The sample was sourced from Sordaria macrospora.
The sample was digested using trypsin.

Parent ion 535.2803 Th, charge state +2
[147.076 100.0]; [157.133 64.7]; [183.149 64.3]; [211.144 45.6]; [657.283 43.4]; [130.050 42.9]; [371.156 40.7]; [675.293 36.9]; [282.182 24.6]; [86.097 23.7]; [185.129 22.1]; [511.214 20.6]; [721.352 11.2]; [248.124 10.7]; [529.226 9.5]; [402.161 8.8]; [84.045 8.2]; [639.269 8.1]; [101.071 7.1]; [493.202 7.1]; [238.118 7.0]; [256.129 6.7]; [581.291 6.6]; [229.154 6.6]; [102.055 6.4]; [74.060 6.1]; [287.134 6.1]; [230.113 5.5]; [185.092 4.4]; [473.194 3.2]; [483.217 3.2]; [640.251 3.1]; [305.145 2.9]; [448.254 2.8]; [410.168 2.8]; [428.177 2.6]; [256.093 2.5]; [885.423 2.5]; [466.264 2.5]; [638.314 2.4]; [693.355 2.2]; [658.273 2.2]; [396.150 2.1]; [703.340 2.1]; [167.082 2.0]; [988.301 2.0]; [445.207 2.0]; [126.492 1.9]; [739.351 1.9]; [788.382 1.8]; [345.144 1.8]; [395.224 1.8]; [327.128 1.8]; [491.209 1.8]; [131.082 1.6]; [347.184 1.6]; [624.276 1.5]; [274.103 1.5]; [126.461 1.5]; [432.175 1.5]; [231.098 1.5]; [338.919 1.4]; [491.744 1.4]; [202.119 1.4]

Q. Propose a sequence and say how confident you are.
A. AIPLPSADGTQ
Reliability: 0.99
Competing matches: none found

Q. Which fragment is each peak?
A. 147.076 is y1, 157.133 is a2, 183.149 is internal-IP-CO, 211.144 is internal-IP, 657.283 is y7-H2O, 130.050 is y1-NH3, 371.156 is internal-PSAD, 675.293 is y7, 282.182 is b3, 86.097 is imm(L/I), 185.129 is b2, 248.124 is y2, 529.226 is internal-PSADGT, 402.161 is y4-H2O, 84.045 is imm(Q-NH3), 101.071 is imm(Q), 238.118 is internal-PSA-H2O, 256.129 is internal-PSA, 581.291 is internal-PLPSAD, 74.060 is imm(T), 287.134 is y3-H2O, 230.113 is y2-H2O, 185.092 is internal-PS, 473.194 is y5-H2O, 305.145 is y3, 428.177 is internal-PSADG, 256.093 is internal-SAD-H2O, 885.423 is y9, 466.264 is internal-PLPSA, 658.273 is y7-NH3, 167.082 is internal-PS-H2O, 788.382 is y8, 491.209 is y5, 274.103 is internal-SAD, 231.098 is y2-NH3

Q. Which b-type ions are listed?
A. b2 and b3.

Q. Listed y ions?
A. y1, y2, y3, y5, y7, y8 and y9.